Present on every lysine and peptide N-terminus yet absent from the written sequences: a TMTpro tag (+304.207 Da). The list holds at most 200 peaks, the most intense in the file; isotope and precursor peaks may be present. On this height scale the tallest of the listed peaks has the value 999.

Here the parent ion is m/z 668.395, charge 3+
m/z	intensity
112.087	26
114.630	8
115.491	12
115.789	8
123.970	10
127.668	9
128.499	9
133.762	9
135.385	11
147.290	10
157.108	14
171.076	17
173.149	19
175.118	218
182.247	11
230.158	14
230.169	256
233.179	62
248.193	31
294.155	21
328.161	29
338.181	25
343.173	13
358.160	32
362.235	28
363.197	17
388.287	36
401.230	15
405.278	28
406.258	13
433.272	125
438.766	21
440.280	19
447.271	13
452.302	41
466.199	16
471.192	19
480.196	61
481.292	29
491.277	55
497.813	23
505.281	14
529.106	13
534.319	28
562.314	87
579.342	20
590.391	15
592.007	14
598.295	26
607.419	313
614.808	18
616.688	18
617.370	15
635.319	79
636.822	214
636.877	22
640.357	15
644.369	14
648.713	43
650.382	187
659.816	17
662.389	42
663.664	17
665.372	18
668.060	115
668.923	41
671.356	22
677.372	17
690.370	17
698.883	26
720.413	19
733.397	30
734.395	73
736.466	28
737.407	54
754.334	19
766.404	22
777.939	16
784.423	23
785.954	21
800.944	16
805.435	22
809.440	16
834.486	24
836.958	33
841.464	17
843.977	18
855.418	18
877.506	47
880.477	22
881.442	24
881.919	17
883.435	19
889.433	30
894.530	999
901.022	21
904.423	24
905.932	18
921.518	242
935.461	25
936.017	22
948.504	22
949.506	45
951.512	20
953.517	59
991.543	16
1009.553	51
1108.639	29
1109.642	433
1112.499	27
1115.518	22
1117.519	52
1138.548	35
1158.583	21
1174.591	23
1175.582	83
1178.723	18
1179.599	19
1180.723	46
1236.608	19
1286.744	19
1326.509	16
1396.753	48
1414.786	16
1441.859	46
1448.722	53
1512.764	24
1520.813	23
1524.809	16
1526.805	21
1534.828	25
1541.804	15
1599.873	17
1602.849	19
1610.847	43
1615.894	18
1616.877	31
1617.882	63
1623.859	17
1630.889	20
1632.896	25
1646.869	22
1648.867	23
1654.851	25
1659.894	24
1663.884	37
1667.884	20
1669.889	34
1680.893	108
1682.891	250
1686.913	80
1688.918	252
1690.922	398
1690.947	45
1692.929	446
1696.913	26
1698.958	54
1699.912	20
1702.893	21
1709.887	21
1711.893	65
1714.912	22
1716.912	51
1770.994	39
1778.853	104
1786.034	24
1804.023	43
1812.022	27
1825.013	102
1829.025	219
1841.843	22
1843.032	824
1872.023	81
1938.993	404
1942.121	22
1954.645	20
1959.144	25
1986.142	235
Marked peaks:
imm R-17 112.087
y1-18 157.108
y1 175.118
a1 405.278
b1 433.272
y5-18^2 438.766
y7^3 481.292
b3^2 497.813
y6^2 505.281
a2 534.319
b2 562.314
y2-17 590.391
y2 607.419
precursor-18^3 662.389
internal EKD 677.372
b7-17^2 690.370
b7^2 698.883
internal EKDG 734.395
y3 736.466
y8^2 785.954
y5-17 877.506
y5 894.530
y6-18 991.543
y6 1009.553
b4 1109.642
b7 1396.753
y7 1441.859
b8-17 1812.022
Peptide call: QEKDGTEKR
Est. probability: 99%
Modified residues: only the fixed ones
Elemental formula: C67[13C]21H150N18[15N]6O27
Measured neutral mass: 2002.163 Da
Order taken from the database: G5-T6

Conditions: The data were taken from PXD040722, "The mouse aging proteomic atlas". The sample originates from Mus musculus. Sample details: strain: C57BL/6J; genotype: wild type; mixed in run: ages 6, 15, 24 and 30 months. The protein sample was treated with trypsin for digestion. Source instrument: Orbitrap Fusion Lumos.